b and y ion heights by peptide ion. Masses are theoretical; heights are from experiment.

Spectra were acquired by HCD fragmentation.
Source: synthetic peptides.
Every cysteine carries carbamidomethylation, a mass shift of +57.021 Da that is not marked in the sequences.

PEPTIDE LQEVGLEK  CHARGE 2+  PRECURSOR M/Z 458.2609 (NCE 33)
147.113 10000 (y1)
242.150 776 (b2)
276.155 3167 (y2)
389.239 3584 (y3)
527.282 692 (b5)
640.366 2729 (b6)
769.409 2153 (b7)

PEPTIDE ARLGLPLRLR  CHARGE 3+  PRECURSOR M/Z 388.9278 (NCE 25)
175.119 2249 (y1)
228.146 803 (b2)
256.171 133 (b5^2)
288.203 1152 (y2)
304.698 1104 (b6^2)
327.724 1348 (y5^2)
341.230 257 (b3)
384.266 765 (y6^2)
398.251 3008 (b4)
412.777 3394 (y7^2)
439.290 3513 (b8^2)
444.304 312 (y3)
469.319 10000 (y8^2)
495.832 1904 (b9^2)
511.335 5845 (b5)
654.441 187 (y5)

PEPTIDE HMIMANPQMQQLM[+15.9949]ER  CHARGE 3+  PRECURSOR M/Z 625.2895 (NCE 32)
175.119 1523 (y1)
257.119 262 (b4^2)
269.107 3743 (b2)
292.638 155 (b5^2)
304.162 1023 (y2)
349.659 177 (b6^2)
382.191 2793 (b3)
398.186 2583 (b7^2)
451.197 1765 (y3)
476.223 271 (y7^2)
513.231 2352 (b4)
540.252 261 (y8^2)
564.281 2551 (y4)
584.268 3396 (b5)
588.779 2644 (y9^2)
655.794 193 (b11^2)
692.340 2981 (y5)
698.311 10000 (b6)
795.364 352 (b7)
803.381 1465 (y13^2)
820.398 4194 (y6)
923.423 1565 (b8)
951.439 4614 (y7)
1054.463 440 (b9)
1079.497 505 (y8)
1176.550 190 (y9)

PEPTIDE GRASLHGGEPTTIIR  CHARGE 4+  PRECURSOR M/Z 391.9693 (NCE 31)
175.119 2598 (y1)
201.147 188 (y3^2)
214.130 137 (b2)
251.671 114 (y4^2)
285.167 40 (b3)
288.203 4402 (y2)
311.675 1766 (b6^2)
340.185 2086 (b7^2)
368.696 3140 (b8^2)
372.199 760 (b4)
401.287 3599 (y3)
433.217 10000 (b9^2)
481.744 1161 (b10^2)
485.283 2389 (b5)
502.335 4185 (y4)
532.268 190 (b11^2)
582.791 61 (b12^2)
603.382 284 (y5)
622.342 793 (b6)
679.363 202 (b7)
736.385 165 (b8)
865.427 603 (b9)

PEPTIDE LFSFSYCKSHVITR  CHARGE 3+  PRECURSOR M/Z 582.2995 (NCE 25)
175.119 207 (y1)
261.160 1322 (b2)
348.192 387 (b3)
356.709 66 (y6^2)
389.251 275 (y3)
420.756 49 (y7^2)
488.319 246 (y4)
500.771 290 (y8^2)
582.292 10000 (b5)
582.303 10000 (y9^2)
625.378 136 (y5)
625.819 1483 (y10^2)
629.290 55 (b10^2)
678.824 60 (b11^2)
699.353 1533 (y11^2)
712.410 440 (y6)
742.869 9048 (y12^2)
816.404 1610 (y13^2)
840.505 84 (y7)
1000.536 100 (y8)

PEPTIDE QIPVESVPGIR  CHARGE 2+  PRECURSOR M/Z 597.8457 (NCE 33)
175.119 480 (y1)
242.150 1332 (b2)
339.203 63 (b3)
345.224 86 (y3)
428.748 75 (y8^2)
442.277 2152 (y4)
477.274 3662 (y9^2)
533.816 92 (y10^2)
541.346 481 (y5)
628.378 1826 (y6)
757.420 3833 (y7)
856.489 1139 (y8)
953.541 10000 (y9)

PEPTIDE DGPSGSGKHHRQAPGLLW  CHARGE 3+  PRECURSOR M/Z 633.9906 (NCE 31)
173.056 214 (b2)
205.097 6665 (y1)
270.108 161 (b3)
318.181 2515 (y2)
357.140 266 (b4)
412.188 86 (b9^2)
414.162 91 (b5)
501.194 102 (b6)
558.768 126 (b11^2)
585.340 480 (y5)
607.831 86 (y10^2)
622.798 189 (b12^2)
656.377 134 (y6)
658.316 1355 (b13^2)
700.389 87 (y12^2)
735.353 2976 (b15^2)
743.905 246 (y13^2)
772.416 1595 (y14^2)
791.895 10000 (b16^2)
815.932 980 (y15^2)
848.437 6973 (b17^2)
864.458 457 (y16^2)
940.536 97 (y8)
1077.595 106 (y9)

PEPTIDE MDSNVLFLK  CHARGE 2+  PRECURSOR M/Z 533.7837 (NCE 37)
147.113 6577 (y1)
247.075 6724 (b2)
260.197 6826 (y2)
334.107 953 (b3)
407.265 10000 (y3)
448.150 521 (b4)
468.263 70 (y8^2)
520.349 6367 (y4)
547.218 652 (b5)
619.418 2219 (y5)
660.302 353 (b6)
733.461 1287 (y6)
820.493 4417 (y7)
935.520 4541 (y8)

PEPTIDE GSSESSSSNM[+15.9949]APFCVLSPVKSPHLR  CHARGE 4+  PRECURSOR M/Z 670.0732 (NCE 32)
145.061 794 (b2)
175.119 1376 (y1)
288.203 765 (y2)
311.859 157 (y8^3)
361.135 453 (b4)
369.224 223 (y6^2)
448.167 316 (b5)
467.285 1165 (y8^2)
510.801 1027 (y9^2)
522.315 910 (y4)
546.305 2744 (y14^3)
567.343 562 (y10^2)
569.984 441 (y15^3)
609.347 1324 (y5)
616.877 676 (y11^2)
696.893 2192 (y12^2)
737.442 606 (y6)
770.427 1663 (y13^2)
818.953 10000 (y14^2)
823.306 647 (b9)
854.472 2216 (y15^2)
927.990 447 (y16^2)
933.563 1958 (y8)
970.342 316 (b10)
1020.595 1428 (y9)
1028.527 299 (y18^2)
1133.679 683 (y10)